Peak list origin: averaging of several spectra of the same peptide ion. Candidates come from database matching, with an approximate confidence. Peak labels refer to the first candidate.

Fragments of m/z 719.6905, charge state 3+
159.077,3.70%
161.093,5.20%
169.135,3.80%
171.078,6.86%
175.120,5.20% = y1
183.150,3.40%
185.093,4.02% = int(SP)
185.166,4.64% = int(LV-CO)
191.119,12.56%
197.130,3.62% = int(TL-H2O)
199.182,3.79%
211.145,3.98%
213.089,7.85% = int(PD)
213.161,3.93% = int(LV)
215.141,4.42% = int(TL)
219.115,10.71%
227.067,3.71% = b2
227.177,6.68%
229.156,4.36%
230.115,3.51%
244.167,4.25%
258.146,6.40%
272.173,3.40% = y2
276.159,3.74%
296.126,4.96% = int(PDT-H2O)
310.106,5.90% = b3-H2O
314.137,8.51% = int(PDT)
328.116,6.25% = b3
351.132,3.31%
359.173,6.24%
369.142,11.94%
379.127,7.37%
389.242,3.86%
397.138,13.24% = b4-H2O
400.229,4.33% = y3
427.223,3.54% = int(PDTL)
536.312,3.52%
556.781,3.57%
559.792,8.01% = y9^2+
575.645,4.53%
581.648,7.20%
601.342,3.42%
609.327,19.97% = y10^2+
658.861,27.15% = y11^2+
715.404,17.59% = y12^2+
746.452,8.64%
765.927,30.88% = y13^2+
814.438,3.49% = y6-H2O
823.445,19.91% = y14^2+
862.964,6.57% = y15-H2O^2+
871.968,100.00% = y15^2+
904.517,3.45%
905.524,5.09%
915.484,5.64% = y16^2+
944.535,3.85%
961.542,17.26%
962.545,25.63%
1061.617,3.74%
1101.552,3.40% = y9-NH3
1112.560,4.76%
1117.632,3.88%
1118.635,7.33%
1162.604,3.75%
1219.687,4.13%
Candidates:
1. Q[-17.0265]DTSPDTLVVTANRFEQPR, 99%
Chemical formula: C92H145N27O33 | Intensity explained: 59%

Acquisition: The specimen is from Escherichia coli. MS/MS fragmentation: HCD.